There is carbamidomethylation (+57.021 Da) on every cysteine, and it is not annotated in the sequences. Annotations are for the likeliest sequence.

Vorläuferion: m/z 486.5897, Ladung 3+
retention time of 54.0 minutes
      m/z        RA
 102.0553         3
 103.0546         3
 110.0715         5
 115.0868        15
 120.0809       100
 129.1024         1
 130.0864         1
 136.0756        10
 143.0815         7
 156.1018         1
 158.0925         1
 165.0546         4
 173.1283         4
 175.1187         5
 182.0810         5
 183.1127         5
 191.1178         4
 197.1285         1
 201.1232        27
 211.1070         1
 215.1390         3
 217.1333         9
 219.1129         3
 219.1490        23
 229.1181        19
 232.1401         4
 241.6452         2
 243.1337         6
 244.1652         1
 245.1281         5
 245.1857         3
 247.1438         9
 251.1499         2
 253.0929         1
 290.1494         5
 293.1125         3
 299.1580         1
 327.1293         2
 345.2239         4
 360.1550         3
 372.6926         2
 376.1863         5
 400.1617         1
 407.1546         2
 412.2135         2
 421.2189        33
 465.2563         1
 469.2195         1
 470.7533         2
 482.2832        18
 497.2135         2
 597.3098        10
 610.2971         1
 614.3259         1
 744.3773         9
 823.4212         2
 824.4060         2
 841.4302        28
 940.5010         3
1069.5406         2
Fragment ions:
  175.1187 y1
  232.1401 y2
  345.2239 y3
  482.2832 y4
  241.6452 y4(2+)
  597.3098 y5
  299.1580 y5(2+)
  744.3773 y6
  372.6926 y6(2+)
  841.4302 y7
  421.2189 y7(2+)
  940.5010 y8
  470.7533 y8(2+)
  1069.5406 y9
  143.0815 b2
  290.1494 b3
  158.0925 y1-NH3
  465.2563 y4-NH3
  823.4212 y7-H2O
  824.4060 y7-NH3
  412.2135 y7-H2O(2+)
  115.0868 a2
  191.1178 internal AF-CO
  197.1285 internal VP
  201.1232 internal VE-CO
  211.1070 internal VE-H2O
  217.1333 internal PF-CO
  219.1129 internal AF
  219.1490 internal FV-CO
  229.1181 internal VE
  245.1281 internal PF
  247.1438 internal FV
  251.1499 internal HL
  253.0929 internal DH
  360.1550 internal PFD
  376.1863 internal FVE
  400.1617 internal FDH
  497.2135 internal PFDH
  610.2971 internal PFDHL
  102.0553 imm(E)
  110.0715 imm(H)
  120.0809 imm(F)
Likeliest peptide: AAFVEVPFDHLGR, firm
PTMs: none
Chemical formula: C68H100N18O18
Calculated mass: 1456.7463 Da
Precursor error: +0.7 ppm
Backbone bonds with an ion: 11 of 12
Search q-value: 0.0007
Protein: Allophycocyanin, beta subunit (apcF, O50209)
Location: 150-162
Organism: Synechococcus elongatus
Specificity: one end was not made by the enzyme
Stretches of unproven order: none

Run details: The sample under study is from Synechococcus elongatus PCC 7942 = FACHB-805. Sample conditions: strain: PCC 7942; material: isolated thylakoid membranes; genotype: wild type; medium: BG11; treatment: growth light (40 µmol photons m-2 s-1); time: 14 days. Cleaved with trypsin. The measurements were made on Q Exactive.